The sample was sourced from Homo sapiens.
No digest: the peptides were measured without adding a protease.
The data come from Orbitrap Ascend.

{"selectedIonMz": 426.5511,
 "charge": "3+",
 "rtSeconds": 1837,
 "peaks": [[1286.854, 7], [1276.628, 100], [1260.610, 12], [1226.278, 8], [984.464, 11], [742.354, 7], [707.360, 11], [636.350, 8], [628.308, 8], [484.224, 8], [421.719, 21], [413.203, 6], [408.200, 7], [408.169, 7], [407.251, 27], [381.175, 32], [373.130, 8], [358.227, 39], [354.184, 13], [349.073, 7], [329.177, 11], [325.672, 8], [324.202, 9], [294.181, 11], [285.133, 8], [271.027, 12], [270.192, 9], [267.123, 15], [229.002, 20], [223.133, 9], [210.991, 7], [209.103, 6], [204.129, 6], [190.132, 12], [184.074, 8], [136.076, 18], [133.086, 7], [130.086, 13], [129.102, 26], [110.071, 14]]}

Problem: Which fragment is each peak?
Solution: {"110.071": "imm(H)", "129.102": "y1-H2O", "130.086": "y1-NH3", "136.076": "imm(Y)", "204.129": "b3++", "270.192": "b2", "294.181": "y2", "325.672": "b5++", "354.184": "b6++", "407.251": "b3", "484.224": "b8-NH3++", "628.308": "y5", "707.360": "b6", "742.354": "y6", "984.464": "b8"}

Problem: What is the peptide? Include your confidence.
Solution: RIHENGYNFK, probability 0.99

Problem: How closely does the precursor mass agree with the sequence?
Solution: The deviation from the calculated m/z of 426.5510 is +0.2 ppm.

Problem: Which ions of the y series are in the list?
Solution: y2, y5 and y6.